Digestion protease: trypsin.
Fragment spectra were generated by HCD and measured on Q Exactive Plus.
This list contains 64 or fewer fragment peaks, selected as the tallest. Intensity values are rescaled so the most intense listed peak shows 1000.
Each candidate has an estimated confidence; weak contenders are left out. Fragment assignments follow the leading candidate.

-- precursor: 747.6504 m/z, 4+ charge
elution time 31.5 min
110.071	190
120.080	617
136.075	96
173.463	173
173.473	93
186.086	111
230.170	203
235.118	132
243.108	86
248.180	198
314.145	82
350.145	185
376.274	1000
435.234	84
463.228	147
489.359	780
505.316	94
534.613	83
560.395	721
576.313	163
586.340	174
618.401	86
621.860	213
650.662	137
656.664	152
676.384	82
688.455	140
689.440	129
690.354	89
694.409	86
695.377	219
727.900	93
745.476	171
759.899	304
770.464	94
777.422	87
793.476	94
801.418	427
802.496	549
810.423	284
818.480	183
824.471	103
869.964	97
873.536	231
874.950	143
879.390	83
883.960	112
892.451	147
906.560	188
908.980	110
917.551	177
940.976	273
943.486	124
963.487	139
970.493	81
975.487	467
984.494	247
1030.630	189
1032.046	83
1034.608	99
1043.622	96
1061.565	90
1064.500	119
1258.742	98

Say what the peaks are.
110.071 immonium H
120.080 immonium F
186.086 int GQ
230.170 intact tag
243.108 int GGQ
314.145 int AGGQ
376.274 y1
489.359 y2
560.395 y3
586.340 b8²⁺
621.860 b9²⁺
656.664 b15³⁺
688.455 y4
694.409 b4
695.377 b10²⁺
745.476 y5
759.899 b11²⁺
793.476 b5
801.418 b12-H2O²⁺
802.496 y6
810.423 b12²⁺
873.536 y7
874.950 b13-H2O²⁺
883.960 b13²⁺
906.560 b6
940.976 b14²⁺
975.487 b15-H2O²⁺
984.494 b15²⁺
1043.622 b7

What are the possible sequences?
[TMT6plex]-HVVEVLHQAM[Oxidation]ETFNSFAGGQALK[TMT6plex] (confidence 99%)

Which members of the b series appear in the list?
b4, b5, b6, b7, b8, b9, b10, b11, b12, b13, b14 and b15.

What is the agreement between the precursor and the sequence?
Error -0.5 ppm vs. calculated m/z 747.6508.

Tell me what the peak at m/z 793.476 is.
The annotation at m/z 793.476 is b5, which stands for the first 5 residues (HVVEV), charge 1+.

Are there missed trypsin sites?
Missed cleavages: none.